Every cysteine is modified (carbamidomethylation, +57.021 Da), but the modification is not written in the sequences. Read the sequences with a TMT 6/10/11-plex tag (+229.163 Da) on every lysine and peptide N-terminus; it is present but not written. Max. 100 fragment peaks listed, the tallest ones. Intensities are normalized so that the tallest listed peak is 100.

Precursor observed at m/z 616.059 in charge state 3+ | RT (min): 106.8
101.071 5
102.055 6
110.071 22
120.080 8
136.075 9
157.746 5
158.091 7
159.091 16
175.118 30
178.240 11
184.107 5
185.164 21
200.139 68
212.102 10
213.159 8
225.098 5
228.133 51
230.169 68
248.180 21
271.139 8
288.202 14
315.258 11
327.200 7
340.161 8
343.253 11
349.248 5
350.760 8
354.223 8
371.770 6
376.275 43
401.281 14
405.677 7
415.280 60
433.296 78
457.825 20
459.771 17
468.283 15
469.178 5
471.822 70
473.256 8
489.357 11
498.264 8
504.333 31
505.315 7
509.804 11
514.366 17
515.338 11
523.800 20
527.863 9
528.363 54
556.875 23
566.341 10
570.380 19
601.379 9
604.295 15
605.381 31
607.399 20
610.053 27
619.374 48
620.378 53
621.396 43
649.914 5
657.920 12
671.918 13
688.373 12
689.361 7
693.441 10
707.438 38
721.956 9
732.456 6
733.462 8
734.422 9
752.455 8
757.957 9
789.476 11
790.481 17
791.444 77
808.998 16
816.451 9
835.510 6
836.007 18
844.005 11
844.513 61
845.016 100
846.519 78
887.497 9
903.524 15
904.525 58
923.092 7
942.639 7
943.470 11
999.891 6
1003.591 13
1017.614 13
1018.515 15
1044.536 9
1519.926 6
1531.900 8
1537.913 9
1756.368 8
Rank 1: LKELIGETAGK, 0.99
Elemental formula: C75[13C]12H151N16[15N]3O23; Calculated monoisotopic mass: 1845.1544 Da; Matched intensity: 39%; Bonds covered: 10 of 10; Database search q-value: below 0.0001; Protein match: Argininosuccinate lyase (ASL, A0ABI7XXS6); Protein positions: 96-106; Taxon: Felis catus
Ion assignments: 102.055: Imm-E, 230.169: cleaved tag, 315.258: a1, 343.253: b1, 350.760: b2 2+, 376.275: y1, 415.280: b3 2+, 433.296: y2, 471.822: b4 2+, 504.333: y3, 528.363: b5 2+, 556.875: b6 2+, 605.381: y4, 610.053: p-H2O 3+, 621.396: b7 2+, 671.918: b8 2+, 707.438: b9 2+, 734.422: y5, 752.455: y10 2+, 791.444: y6, 887.497: y7-NH3, 904.525: y7, 942.639: b4, 1017.614: y8

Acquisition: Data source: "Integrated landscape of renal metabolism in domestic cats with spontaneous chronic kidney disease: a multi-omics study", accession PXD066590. Organism: Felis catus. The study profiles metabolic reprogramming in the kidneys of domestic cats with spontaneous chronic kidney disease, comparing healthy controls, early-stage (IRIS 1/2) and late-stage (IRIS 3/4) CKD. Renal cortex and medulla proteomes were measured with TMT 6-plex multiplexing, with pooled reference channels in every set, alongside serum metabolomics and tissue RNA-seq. Recorded for this sample: material: kidney cortex. Proteins were cut into peptides with trypsin. MS used: Orbitrap Fusion Lumos.